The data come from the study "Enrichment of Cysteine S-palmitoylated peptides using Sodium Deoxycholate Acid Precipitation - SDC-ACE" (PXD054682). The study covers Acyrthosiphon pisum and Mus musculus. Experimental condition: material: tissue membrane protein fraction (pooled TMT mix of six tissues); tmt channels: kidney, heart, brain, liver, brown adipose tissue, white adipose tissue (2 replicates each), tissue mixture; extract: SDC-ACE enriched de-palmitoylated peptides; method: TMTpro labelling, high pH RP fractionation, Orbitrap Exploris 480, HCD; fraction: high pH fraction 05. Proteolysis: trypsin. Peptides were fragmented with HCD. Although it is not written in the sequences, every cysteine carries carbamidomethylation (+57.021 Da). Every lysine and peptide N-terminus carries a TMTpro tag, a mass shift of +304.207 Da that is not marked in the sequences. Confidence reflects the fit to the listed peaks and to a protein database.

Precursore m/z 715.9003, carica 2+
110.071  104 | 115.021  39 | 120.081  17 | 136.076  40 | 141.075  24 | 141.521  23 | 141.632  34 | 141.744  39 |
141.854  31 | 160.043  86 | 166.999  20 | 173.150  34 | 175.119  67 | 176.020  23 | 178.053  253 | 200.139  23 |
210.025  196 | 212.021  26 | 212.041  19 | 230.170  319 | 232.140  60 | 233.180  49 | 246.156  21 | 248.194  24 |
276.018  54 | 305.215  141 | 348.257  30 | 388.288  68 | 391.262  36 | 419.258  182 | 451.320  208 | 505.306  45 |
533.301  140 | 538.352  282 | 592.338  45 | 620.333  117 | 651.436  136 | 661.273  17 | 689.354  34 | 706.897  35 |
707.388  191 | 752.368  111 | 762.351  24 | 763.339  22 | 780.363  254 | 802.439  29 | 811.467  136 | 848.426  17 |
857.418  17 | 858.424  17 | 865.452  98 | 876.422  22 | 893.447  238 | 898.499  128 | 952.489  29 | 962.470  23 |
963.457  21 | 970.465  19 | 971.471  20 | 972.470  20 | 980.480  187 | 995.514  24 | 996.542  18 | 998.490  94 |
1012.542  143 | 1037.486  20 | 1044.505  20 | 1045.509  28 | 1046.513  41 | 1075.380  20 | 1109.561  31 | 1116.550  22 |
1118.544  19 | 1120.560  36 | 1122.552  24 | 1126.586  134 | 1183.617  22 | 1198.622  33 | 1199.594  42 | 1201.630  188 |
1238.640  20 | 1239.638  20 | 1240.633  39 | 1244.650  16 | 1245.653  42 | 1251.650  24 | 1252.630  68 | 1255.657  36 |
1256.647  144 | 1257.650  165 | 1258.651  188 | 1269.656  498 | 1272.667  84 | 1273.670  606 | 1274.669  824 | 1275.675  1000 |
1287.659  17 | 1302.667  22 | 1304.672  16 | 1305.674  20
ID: NNSCLSK (very high, 99%)
Modified residues: only the fixed ones
Calculated mass: 1429.7844 Da
Mass error: +1.1 ppm
Explained intensity: 32%
Bonds covered: 6 of 6
Species: Mus musculus
Neutral mass: 1429.786 Da
Peak labels: 305.215 -> whole tag | 391.262 -> a1 | 419.258 -> b1 | 451.320 -> y1 | 505.306 -> a2 | 533.301 -> b2 | 538.352 -> y2 | 592.338 -> a3 | 620.333 -> b3 | 651.436 -> y3 | 706.897 -> p-18(2+) | 707.388 -> p-17(2+) | 752.368 -> a4 | 762.351 -> b4-18 | 763.339 -> b4-17 | 780.363 -> b4 | 811.467 -> y4 | 865.452 -> a5 | 876.422 -> b5-17 | 893.447 -> b5 | 898.499 -> y5 | 952.489 -> a6 | 962.470 -> b6-18 | 963.457 -> b6-17 | 980.480 -> b6 | 995.514 -> y6-17 | 1012.542 -> y6